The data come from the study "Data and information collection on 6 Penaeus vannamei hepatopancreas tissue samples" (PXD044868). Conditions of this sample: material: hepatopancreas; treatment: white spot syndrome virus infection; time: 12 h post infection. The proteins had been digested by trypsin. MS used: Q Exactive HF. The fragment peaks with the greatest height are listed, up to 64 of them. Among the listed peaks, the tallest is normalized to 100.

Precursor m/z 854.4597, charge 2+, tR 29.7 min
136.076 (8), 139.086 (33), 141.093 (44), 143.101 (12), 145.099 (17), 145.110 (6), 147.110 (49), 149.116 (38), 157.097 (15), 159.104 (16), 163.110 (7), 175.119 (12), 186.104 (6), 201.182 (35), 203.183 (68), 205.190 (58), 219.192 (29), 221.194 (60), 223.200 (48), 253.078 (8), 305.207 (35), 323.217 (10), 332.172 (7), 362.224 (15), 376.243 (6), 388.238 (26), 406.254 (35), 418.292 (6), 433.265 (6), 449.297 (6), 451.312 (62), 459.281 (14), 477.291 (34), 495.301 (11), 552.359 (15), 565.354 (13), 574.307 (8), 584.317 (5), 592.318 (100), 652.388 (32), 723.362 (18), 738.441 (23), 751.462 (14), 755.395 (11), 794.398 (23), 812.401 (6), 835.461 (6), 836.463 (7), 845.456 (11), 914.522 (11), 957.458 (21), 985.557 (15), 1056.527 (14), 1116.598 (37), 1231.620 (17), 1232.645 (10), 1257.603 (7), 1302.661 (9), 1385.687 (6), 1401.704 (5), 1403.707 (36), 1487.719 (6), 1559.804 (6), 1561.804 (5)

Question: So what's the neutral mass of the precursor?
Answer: Applying (m/z − 1.00728) × 2 yields 1706.905 Da.

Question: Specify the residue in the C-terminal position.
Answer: Residue: lysine (K).

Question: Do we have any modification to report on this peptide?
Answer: Yes. To be listed: an iTRAQ 8-plex tag on the N-terminus, deamidation on N3 and an iTRAQ 8-plex tag on K10.

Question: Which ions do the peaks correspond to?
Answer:
- y1 +K[iTRAQ8plex], 451.312
- y2 +N, 565.354
- y3 +S, 652.388
- y4 +V, 751.462
- y5 +Y, 914.522
- y6 +A, 985.557
- y7 +M, 1116.598
- y8 +N[Deamidated], 1231.620
- y9 +A, 1302.661
- b1 +[iTRAQ8plex]-T, 406.254
- b2 +A, 477.291
- b3 +N[Deamidated], 592.318
- b4 +M, 723.362
- b5 +A, 794.398
- b6 +Y, 957.458
- b7 +V, 1056.527
- b9 +SN, 1257.603
- b2-H2O, 459.281
- b3-H2O, 574.307
- a2, 449.297
- precursor-H2O^2+, 845.456
- imm(Y), 136.076

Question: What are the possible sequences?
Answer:
1. [iTRAQ8plex]-TAN[Deamidated]MAYVSNK[iTRAQ8plex]	0.99

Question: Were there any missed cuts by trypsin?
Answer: No missed cleavages.

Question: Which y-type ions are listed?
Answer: y1, y2, y3, y4, y5, y6, y7, y8 and y9.

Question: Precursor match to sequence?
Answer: By calculation the m/z is 854.4634, which means an error of -4.3 ppm.

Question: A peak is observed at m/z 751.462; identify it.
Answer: The annotation at m/z 751.462 is y4, which stands for the last 4 residues (VSNK), charge 1+.